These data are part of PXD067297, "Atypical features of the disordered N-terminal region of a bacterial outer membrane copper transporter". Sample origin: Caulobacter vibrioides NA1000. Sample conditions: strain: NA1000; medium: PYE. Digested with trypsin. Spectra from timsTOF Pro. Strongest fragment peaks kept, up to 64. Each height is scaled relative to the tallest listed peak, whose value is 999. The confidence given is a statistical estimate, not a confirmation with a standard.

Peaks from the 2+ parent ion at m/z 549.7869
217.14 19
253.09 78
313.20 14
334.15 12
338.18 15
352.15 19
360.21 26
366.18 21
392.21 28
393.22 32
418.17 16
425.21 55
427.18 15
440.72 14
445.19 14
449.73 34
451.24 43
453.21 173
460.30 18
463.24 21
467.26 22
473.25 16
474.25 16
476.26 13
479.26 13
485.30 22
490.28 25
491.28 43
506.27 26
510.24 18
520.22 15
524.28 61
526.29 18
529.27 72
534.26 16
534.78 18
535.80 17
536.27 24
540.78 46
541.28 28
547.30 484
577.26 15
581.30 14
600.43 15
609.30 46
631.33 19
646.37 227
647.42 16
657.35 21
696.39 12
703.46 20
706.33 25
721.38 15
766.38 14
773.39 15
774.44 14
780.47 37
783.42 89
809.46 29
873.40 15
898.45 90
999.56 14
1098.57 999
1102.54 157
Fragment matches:
mz,ion
393.22,y3 +FAR
490.28,y4 +P
547.30,y5 +G
646.37,y6 +V
783.42,y7 +H
392.21,y7++
898.45,y8 +D
449.73,y8++
506.27,y9++ +L
453.21,b4
609.30,b6 +VG
473.25,y4-NH3
534.26,b5-H2O
425.21,a4
581.30,a6
540.78,precursor-H2O++
541.28,precursor-NH3++
1098.57,precursor
366.18,int. LDH
Best match: SLDHVGPFAR
Probability: 99%
Modifications: none
Formula: C49H75N15O14
Bonds covered: 7 of 9
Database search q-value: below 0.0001
Source protein: AtzE family amidohydrolase (CCNA_02696, A0A0H3CAH9)
Protein positions: 208-217
Taxon: Caulobacter vibrioides
Precursor neutral mass: 1097.559 Da
Order not fixed by the main ion series: F8-R10